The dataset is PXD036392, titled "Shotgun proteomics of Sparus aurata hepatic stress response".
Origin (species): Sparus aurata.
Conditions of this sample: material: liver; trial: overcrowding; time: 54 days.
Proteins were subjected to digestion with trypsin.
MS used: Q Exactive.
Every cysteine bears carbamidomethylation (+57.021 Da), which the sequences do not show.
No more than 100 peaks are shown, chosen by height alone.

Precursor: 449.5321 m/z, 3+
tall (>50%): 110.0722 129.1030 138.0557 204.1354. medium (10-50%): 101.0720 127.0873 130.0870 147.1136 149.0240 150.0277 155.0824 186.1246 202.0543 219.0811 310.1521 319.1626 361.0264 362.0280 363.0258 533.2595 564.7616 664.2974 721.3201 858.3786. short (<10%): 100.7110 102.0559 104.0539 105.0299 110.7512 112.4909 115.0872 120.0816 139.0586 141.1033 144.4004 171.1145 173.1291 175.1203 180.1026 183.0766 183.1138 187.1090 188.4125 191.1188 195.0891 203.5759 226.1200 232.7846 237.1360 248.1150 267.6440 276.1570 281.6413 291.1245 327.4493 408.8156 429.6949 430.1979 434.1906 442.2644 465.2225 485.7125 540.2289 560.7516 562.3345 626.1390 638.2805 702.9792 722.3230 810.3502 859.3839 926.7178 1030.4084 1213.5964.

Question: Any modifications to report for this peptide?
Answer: Yes, it bears oxidation on M2.

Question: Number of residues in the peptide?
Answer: Peptide length = 13 residues.

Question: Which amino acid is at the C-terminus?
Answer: Residue: lysine (K).

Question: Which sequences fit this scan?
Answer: AM(+15.99)AAQHGMVDDGK, confident, 99%

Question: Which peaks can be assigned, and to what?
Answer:
imm(H) 110.0722
y2 204.1354
y1-H2O 129.1030
y1 147.1136
y7 721.3201
y3 319.1626
imm(Q) 101.0720
b2-CH4SO 155.0824
y1-NH3 130.0870
y11^2 564.7616
y5 533.2595
y8 858.3786
y2-H2O 186.1246
b2 219.0811
y6 664.2974
y7 M+1 722.3230
imm(M) 104.0539
y8 M+1 859.3839
y4 434.1906
y8^2 429.6949
y2-NH3 187.1090
y12^2 638.2805
y8^2 M+1 430.1979
b3-CH4SO 226.1200

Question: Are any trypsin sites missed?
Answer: None present.